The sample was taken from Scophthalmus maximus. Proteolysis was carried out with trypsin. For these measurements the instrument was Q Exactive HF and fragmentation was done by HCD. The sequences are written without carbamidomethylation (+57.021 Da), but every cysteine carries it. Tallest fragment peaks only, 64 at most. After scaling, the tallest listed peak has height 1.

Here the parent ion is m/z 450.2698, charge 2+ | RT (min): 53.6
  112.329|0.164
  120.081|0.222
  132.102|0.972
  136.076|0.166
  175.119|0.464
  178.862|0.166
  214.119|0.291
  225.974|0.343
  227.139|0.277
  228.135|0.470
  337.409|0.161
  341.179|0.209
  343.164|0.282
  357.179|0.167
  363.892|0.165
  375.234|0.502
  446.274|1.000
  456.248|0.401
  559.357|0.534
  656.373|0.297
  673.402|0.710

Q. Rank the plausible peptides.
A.
1) [+42.0106]-ALNIASIR (confidence 99%)

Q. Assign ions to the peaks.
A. y1 at 175.119; b2 at 227.139; int. LN at 228.135; b3 at 341.179; y3 at 375.234; y4 at 446.274; y5 at 559.357; y6-NH3 at 656.373; y6 at 673.402

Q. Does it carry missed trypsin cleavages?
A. Zero.

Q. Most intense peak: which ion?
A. The ion y4 gives the peak at m/z 446.274; it corresponds to the last 4 residues (ASIR), charge 1+.

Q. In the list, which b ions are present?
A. b2 and b3.

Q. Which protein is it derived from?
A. C3H1-type domain-containing protein (mbnl2, A0A8D2ZZ54), residues 2 to 9; number of other genes with the same peptide: 2.